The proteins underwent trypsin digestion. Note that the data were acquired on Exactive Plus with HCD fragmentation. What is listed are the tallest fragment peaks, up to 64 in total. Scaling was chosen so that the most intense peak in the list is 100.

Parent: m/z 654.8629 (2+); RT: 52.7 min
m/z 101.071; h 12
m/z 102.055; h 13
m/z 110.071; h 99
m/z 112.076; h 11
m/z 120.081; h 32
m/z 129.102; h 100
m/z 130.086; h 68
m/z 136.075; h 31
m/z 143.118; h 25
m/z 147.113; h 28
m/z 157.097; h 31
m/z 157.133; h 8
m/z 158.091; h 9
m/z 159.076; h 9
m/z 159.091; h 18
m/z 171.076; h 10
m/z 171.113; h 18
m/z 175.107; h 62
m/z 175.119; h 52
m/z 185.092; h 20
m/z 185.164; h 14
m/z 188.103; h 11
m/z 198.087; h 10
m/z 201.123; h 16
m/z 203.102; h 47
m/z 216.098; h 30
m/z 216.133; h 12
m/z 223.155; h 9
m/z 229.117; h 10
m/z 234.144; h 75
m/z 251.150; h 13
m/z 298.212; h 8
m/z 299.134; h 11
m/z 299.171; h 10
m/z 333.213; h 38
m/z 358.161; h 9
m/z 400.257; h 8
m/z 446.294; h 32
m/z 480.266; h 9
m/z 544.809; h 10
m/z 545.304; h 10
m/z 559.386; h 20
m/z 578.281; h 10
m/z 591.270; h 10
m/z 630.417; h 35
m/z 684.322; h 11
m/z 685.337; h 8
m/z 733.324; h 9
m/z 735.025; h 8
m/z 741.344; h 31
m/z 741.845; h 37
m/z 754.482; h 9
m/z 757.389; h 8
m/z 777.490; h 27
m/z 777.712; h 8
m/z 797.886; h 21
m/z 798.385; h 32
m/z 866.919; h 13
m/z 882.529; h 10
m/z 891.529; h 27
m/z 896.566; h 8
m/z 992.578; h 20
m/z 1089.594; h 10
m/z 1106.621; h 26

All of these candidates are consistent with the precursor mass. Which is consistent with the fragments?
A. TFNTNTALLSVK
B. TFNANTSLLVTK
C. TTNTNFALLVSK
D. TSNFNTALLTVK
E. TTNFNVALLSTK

TTNTNFALLVSK, candidate C.

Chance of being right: 0.99
What each peak is: 147.113: y1; 234.144: y2; 333.213: y3; 446.294: y4; 559.386: y5; 630.417: y6; 777.490: y7; 891.529: y8; 992.578: y9; 1106.621: y10; 203.102: b2; 129.102: y1-H2O; 130.086: y1-NH3; 216.133: y2-H2O; 1089.594: y10-NH3; 544.809: y10-H2O^2; 545.304: y10-NH3^2; 185.092: b2-H2O; 299.134: b3-H2O; 175.107: a2; 188.103: internal TN-CO; 198.087: internal TN-H2O; 216.098: internal TN; 298.212: internal ALL; 120.081: imm. F